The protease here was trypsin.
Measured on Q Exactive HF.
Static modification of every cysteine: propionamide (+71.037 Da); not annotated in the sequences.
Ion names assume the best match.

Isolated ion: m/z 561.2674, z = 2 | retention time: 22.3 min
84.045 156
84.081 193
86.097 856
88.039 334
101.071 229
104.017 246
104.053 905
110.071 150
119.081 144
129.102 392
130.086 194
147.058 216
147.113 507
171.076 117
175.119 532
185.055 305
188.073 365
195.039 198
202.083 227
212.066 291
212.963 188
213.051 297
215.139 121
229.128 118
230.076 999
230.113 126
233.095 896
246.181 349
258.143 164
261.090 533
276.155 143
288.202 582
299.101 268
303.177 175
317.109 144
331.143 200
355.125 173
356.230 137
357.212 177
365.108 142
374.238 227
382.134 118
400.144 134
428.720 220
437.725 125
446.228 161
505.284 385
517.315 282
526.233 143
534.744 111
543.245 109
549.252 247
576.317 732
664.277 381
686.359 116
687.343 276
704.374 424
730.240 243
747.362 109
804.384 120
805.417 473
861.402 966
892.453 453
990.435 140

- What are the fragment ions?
  147.113 is y1, 246.181 is y2, 374.238 is y3, 505.284 is y4, 576.317 is y5, 704.374 is y6, 805.417 is y7, 892.453 is y8, 230.076 is b2, 317.109 is b3, 129.102 is y1-H2O, 130.086 is y1-NH3, 356.230 is y3-H2O, 357.212 is y3-NH3, 687.343 is y6-NH3, 437.725 is y8-H2O++, 212.066 is b2-H2O, 213.051 is b2-NH3, 299.101 is b3-H2O, 400.144 is b4-H2O, 88.039 is a1, 202.083 is a2, 230.113 is int(TQ), 331.143 is int(QAM), 84.045 is imm Q-NH3, 84.081 is imm K-NH3, 101.071 is imm Q, 104.053 is imm M

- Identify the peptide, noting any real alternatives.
  - DNSTQAMQVK [99%]

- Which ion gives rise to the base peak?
  The ion b2 gives the peak at m/z 230.076; it corresponds to the first 2 residues (DN), charge 1+.

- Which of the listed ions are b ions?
  b2 and b3.